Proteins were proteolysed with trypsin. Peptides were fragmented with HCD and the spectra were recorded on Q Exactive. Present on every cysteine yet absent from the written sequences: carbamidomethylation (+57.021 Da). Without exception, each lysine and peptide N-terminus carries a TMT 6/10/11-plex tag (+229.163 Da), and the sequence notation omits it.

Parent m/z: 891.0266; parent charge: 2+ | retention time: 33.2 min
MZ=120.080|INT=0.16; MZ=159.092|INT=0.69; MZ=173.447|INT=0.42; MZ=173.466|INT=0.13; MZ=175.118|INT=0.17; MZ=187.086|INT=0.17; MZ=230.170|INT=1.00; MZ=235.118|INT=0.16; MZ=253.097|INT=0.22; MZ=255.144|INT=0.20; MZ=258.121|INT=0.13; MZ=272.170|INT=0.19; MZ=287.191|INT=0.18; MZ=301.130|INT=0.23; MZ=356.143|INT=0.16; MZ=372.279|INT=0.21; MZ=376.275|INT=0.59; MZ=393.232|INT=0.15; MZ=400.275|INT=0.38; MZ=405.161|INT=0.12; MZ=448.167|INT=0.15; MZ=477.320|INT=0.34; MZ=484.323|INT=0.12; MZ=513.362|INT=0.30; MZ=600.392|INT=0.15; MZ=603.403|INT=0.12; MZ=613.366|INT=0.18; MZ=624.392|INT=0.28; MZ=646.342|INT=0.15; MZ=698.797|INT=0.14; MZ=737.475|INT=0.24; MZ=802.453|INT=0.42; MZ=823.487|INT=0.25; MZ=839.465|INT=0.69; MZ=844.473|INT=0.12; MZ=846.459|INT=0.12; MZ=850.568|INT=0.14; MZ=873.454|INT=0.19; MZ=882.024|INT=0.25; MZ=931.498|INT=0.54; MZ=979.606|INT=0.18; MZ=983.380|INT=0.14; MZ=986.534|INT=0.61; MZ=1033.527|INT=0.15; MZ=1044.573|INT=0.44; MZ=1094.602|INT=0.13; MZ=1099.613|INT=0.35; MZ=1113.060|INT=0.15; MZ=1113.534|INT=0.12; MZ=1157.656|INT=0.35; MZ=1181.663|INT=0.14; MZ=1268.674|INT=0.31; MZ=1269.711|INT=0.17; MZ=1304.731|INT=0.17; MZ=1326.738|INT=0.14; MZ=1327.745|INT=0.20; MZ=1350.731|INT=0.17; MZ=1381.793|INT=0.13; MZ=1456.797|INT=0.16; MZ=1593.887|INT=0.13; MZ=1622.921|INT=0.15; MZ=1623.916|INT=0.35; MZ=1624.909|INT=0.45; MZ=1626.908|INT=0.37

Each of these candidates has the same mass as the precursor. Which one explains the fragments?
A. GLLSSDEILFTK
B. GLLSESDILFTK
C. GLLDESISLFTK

A

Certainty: 99%
Fragment assignments: 376.28 = y1 +K, 477.32 = y2 +T, 624.39 = y3 +F, 737.48 = y4 +L, 850.57 = y5 +I, 979.61 = y6 +E, 1181.66 = y8 +SD, 1268.67 = y9 +S, 1381.79 = y10 +L, 287.19 = b1 +G, 400.28 = b2 +L, 513.36 = b3 +L, 600.39 = b4 +S, 802.45 = b6 +SD, 931.50 = b7 +E, 1044.57 = b8 +I, 1157.66 = b9 +L, 1304.73 = b10 +F, 372.28 = a2, 882.02 = precursor-H2O²⁺, 120.08 = imm. F, 230.17 = whole tag